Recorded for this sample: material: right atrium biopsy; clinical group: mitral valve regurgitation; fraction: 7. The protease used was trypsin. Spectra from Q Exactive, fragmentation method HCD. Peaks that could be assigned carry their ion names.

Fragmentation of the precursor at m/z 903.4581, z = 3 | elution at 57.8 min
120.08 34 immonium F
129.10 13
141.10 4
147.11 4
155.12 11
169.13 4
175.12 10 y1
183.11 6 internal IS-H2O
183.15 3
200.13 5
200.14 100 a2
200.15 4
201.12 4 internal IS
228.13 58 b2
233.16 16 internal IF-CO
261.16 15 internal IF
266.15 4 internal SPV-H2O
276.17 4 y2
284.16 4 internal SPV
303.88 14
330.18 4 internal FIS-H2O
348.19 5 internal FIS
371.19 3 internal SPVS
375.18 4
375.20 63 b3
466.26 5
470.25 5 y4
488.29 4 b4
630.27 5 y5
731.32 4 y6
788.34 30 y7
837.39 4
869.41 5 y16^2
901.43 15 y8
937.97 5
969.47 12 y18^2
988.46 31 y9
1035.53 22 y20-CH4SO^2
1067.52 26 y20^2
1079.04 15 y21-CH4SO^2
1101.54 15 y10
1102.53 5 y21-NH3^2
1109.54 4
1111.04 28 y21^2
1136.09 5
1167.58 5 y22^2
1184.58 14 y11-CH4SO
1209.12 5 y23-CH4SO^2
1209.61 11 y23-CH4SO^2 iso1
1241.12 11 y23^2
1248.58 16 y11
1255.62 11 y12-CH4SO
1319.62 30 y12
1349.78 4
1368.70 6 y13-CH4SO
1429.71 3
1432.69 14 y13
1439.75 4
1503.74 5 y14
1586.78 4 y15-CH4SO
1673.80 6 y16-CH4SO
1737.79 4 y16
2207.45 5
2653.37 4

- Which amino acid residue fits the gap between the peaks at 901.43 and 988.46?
  The observed gap, 87.03, agrees with the residue mass of serine (S), 87.03.

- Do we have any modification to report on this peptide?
  Yes, as follows: oxidation on M11, oxidation on M15 and carbamidomethylation on C21.

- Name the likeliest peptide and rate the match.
  NIFISPVSISM(+15.99)ALAM(+15.99)LSLGTC(+57.02)GHTR
P(correct): 99%